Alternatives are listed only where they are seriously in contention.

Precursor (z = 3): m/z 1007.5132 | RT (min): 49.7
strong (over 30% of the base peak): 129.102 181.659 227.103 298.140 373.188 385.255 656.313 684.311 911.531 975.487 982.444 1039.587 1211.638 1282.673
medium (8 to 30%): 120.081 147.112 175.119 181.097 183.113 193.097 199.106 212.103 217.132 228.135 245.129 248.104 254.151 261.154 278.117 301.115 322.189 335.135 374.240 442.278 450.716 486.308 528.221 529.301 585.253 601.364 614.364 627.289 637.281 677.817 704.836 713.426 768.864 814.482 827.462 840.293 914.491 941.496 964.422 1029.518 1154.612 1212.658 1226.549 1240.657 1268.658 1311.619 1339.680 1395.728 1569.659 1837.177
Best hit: [Carbamidomethyl]-FGGEHVPNSPFQVTALAGDQPTVQTPLR 30%; or FGGEH[Carbamidomethyl]VPNSPFQVTALAGDQPTVQTPLR 20%; or FGGE[Carbamidomethyl]HVPNSPFQVTALAGDQPTVQTPLR 10%
Measured neutral mass: 3019.518 Da
Peak annotations (first sequence): immonium F = 120.081; y1 = 175.119; GDQ internal = 301.115; PFQ internal = 373.188; y3 = 385.255; y4 = 486.308; b5 = 585.253; y5 = 614.364; a6 = 656.313; b12++ = 677.817; b6 = 684.311; y6 = 713.426; b14-H2O++ = 768.864; y7 = 814.482; y8 = 911.531; b9-H2O = 964.422; b9 = 982.444; y9 = 1039.587; y10 = 1154.612; y11 = 1211.638; b11 = 1226.549; y12 = 1282.673

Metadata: Species sampled: Mus musculus. Peptides were generated by digestion with trypsin. Fragmentation by HCD; spectra measured on Orbitrap Eclipse.